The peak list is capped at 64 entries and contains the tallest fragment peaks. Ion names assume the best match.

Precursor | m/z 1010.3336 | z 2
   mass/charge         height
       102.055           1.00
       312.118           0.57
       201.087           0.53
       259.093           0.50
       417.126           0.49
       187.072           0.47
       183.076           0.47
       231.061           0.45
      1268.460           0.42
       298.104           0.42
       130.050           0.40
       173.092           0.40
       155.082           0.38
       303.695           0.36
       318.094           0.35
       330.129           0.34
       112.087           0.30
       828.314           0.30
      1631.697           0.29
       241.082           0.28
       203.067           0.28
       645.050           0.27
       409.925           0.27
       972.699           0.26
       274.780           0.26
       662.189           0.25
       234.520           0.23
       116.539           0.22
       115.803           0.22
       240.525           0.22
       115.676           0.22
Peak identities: no ion series assigned
Ranking: unidentified

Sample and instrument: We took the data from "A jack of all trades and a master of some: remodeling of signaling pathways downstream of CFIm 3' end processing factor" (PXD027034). The sample is from Homo sapiens. Recorded for this sample: material: cultured cells (cell line). Measured on Q Exactive HF.